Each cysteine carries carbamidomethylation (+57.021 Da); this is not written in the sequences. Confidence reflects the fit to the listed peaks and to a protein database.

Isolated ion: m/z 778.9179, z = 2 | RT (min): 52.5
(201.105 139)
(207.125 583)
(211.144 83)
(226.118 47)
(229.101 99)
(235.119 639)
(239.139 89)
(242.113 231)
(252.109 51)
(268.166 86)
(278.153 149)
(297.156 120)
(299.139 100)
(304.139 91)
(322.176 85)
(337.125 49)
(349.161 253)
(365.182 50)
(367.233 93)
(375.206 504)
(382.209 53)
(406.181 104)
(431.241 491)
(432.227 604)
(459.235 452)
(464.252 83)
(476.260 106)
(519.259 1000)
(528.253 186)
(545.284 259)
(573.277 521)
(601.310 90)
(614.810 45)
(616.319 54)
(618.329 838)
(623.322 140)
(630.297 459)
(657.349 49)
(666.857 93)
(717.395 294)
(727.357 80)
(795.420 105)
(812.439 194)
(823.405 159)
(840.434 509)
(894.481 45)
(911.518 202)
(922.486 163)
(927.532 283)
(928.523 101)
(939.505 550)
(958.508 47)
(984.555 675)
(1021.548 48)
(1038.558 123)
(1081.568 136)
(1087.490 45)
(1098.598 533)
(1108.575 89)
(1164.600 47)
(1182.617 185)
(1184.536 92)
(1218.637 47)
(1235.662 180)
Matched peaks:
internal PM-CO 201.105
internal PH-CO 207.125
internal LP 211.144
internal PM 229.101
internal PH 235.119
internal SGP 242.113
internal HN 252.109
internal GPL 268.166
y2 278.153
b3 322.176
internal PHN 349.161
internal GPLV 367.233
y3 375.206
internal NGPL 382.209
internal PHNG 406.181
a4 431.241
y4 432.227
b4 459.235
y5 519.259
a5 545.284
b5 573.277
internal PHNGPL 616.319
y6 618.329
b6 630.297
y13 2+ 666.857
y7 717.395
b7 727.357
a8 812.439
b8-NH3 823.405
b8 840.434
b9-NH3 922.486
y9 927.532
b9 939.505
y10 984.555
b10-NH3 1021.548
y11-NH3 1081.568
y11 1098.598
b11-NH3 1108.575
b12 1182.617
y12-NH3 1218.637
y12 1235.662
Proposed sequence: (-17.03)-QLPHNGPLVVSGPMK
Conf.: confident, 99%
Elemental formula: C70H113N19O19S
Calculated monoisotopic mass: 1555.8181 Da
Cleavages seen: 12 of 14
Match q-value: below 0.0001
Measured neutral mass: 1555.821 Da

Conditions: The biological material was derived from Leishmania mexicana MHOM/GT/2001/U1103. Conditions of this sample: strain: MHOM/GT/2001/U1103 Cas9 T7; material: flagellar skeletons (axonemes) of promastigotes; genotype: parental (Cas9 T7); extract: detergent- and salt-insoluble flagellar skeleton fraction. The sample was digested using trypsin. The spectra come from Q Exactive, and fragmentation was by HCD.